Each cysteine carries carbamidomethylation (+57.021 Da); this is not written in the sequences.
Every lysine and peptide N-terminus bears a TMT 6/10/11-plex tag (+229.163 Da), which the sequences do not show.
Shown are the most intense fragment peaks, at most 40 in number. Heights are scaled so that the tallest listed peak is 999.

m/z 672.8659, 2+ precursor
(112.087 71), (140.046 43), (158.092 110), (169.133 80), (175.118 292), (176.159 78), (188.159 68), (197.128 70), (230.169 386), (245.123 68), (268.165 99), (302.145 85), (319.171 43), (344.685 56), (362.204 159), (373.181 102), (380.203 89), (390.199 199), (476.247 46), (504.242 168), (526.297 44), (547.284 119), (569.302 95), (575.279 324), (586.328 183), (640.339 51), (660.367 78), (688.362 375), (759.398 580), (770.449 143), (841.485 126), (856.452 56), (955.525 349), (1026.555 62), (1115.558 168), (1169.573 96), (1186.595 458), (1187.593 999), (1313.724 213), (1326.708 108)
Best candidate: CNAIAPVAGSR, probability 0.99
Mods: only the fixed ones
Chemical formula: C53[13C]4H98N17[15N]O17S
Mass error: -0.8 ppm
Explained intensity: 65%
Backbone bonds with an ion: 9 of 10
Protein: Peroxisomal multifunctional enzyme type 2 (NEMVEDRAFT_v1g217427, A7STV7)
Protein positions: 190-200
Measured neutral mass: 1343.717 Da
Stretches of unproven order: G9-S10
Fragment annotation: 112.09 [Imm-R-NH3] | 158.09 [y1-NH3] | 169.13 [int PV-CO] | 175.12 [y1] | 197.13 [int PV] | 230.17 [intact tag] | 245.12 [y2-NH3] | 268.17 [int APV] | 302.15 [y3-NH3] | 319.17 [y3] | 362.20 [a1] | 373.18 [y4-NH3] | 390.20 [b1] | 476.25 [a2] | 504.24 [b2] | 547.28 [a3] | 569.30 [y6-NH3] | 575.28 [b3] | 586.33 [y6] | 640.34 [y7-NH3] | 660.37 [a4] | 688.36 [b4] | 759.40 [b5] | 770.45 [y8] | 841.49 [y9] | 856.45 [b6] | 955.53 [b7] | 1026.56 [b8]

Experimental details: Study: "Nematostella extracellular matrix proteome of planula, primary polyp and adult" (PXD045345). The sample derives from Nematostella vectensis. Experimental condition: material: decellularized mesoglea (extracellular matrix). Proteins were subjected to digestion with trypsin. Instrument for these spectra: Q Exactive.